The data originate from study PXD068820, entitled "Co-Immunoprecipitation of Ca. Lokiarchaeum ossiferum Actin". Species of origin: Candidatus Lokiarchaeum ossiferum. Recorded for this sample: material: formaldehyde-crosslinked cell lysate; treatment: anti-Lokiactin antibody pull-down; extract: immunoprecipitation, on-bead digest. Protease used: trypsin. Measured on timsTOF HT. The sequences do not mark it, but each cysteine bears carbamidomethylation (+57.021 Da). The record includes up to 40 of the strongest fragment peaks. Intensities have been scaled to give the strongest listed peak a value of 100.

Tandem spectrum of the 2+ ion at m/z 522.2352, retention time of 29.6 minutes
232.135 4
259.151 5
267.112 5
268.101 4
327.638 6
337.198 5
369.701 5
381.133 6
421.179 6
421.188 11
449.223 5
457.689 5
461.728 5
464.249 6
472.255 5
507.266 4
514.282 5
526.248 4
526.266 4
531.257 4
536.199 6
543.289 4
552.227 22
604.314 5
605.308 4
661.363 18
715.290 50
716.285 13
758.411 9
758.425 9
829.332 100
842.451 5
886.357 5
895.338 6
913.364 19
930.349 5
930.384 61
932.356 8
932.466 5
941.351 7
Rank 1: ITNYMMDR
P(correct): 99%
Molecular formula: C43H70N12O14S2
Precursor error: -1.7 ppm
Bond coverage: 5 of 7
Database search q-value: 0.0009
Organism: Candidatus Lokiarchaeum
Residues whose order the peaks leave open: M6-R8
Assigned peaks: y(6) = 829.332, y(7) = 930.384, y(5) = 715.290, y(4) = 552.227, y(7)-NH3 = 913.364, y(3) = 421.188, y(4)-NH3^2 = 268.101